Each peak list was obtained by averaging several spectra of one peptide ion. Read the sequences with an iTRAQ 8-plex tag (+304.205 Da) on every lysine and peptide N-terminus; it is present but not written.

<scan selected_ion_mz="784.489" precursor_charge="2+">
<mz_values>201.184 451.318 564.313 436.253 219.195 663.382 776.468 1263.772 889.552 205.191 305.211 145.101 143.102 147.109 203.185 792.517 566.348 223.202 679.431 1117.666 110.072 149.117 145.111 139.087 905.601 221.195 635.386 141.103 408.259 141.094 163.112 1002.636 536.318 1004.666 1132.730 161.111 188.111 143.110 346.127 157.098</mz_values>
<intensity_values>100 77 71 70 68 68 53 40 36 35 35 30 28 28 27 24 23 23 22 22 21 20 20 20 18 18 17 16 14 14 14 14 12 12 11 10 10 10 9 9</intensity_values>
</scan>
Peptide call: MQVILLDK, probability 0.99
PTMs: only the fixed ones; Calculated monoisotopic mass: 1566.9629 Da; Cleavages seen: 7 of 7; From protein: Large ribosomal subunit protein bL9 (rplI, P0A7R1); Residues: 1-8; Stretches of unproven order: none
Marked peaks: 305.21 whole tag; 408.26 a1; 436.25 b1; 451.32 y1; 536.32 a2; 564.31 b2; 566.35 y2; 635.39 a3; 663.38 b3; 679.43 y3; 776.47 b4; 792.52 y4; 889.55 b5; 905.60 y5; 1002.64 b6; 1004.67 y6; 1117.67 b7; 1132.73 y7

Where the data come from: The biological source of the sample is Escherichia coli. Fragmented using HCD.